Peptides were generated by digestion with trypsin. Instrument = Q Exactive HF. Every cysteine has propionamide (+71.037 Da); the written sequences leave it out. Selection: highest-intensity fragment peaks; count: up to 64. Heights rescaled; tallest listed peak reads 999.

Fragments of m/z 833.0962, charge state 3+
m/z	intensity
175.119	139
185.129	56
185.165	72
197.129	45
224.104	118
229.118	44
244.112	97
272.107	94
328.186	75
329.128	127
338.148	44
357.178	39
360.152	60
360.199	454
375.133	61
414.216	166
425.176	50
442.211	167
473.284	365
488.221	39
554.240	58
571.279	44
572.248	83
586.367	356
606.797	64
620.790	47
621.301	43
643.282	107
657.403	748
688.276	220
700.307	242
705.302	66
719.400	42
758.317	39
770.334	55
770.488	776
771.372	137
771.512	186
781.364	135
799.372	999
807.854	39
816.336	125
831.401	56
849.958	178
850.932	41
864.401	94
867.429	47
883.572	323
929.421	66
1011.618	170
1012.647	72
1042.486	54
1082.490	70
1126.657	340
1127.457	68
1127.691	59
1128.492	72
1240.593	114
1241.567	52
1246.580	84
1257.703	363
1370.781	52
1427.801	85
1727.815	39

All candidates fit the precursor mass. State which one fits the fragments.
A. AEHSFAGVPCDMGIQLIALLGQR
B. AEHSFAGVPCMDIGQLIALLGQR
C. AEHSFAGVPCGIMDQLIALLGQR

C
Match counts for b and y ions: 19 for A, 19 for B and 24 for C.

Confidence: 0.99
Explained peaks:
175.119  y1
185.129  IA internal
197.129  VP internal
244.112  PC-CO internal
272.107  PC internal
329.128  PCG internal
338.148  b3
357.178  DQL internal
360.199  y3
375.133  MDQ internal
425.176  b4
442.211  PCGI internal
473.284  y4
554.240  b5-H2O
572.248  b5
586.367  y5
620.790  b12^2+
643.282  b6
657.403  y6
688.276  PCGIMD internal
700.307  b7
770.488  y7
781.364  b8-H2O
799.372  b8
807.854  b15^2+
849.958  y15^2+
864.401  b16^2+
883.572  y8
1011.618  y9
1126.657  y10
1240.593  b12
1257.703  y11
1370.781  y12
1427.801  y13
1727.815  b16